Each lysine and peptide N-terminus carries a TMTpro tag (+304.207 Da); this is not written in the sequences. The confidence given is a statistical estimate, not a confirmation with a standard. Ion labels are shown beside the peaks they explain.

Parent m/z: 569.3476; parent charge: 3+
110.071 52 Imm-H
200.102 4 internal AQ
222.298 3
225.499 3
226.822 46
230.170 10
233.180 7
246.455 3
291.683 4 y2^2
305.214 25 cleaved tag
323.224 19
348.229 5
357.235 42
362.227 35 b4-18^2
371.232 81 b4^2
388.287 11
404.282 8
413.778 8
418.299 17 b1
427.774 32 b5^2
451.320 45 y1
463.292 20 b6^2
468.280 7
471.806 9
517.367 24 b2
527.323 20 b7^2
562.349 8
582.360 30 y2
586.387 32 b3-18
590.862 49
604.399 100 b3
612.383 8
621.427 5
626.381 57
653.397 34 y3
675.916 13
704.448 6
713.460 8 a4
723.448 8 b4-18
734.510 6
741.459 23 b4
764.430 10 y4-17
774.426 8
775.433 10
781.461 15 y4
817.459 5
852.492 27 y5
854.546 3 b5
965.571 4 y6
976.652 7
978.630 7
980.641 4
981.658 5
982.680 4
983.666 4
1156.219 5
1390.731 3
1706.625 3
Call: LVSHLAQAMK [very strong, 99%]
Calculated mass: 1705.0206 Da | Error: +0.2 ppm | Matched intensity: 62% | Bonds covered: 9 of 9 | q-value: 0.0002 | Protein match: Lysyl-tRNA synthetase (Bd0702, Q6MPY6) | Residues: 212-221 | Residues the ladder does not order: none

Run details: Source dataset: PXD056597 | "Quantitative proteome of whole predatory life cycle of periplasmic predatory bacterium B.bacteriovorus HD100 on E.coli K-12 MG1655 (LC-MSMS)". The specimen is from Bdellovibrio bacteriovorus HD100. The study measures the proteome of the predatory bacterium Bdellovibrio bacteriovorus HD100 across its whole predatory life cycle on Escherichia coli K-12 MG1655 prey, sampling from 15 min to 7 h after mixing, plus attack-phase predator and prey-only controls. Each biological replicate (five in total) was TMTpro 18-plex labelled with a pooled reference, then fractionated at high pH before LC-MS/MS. Recorded for this sample: strain: HD100 and K-12 MG1655; material: cell pellet; genotype: wild type; medium: Ca/HEPES buffer. Proteins were cut into peptides with trypsin. The mass spectrometer was Orbitrap Fusion Lumos.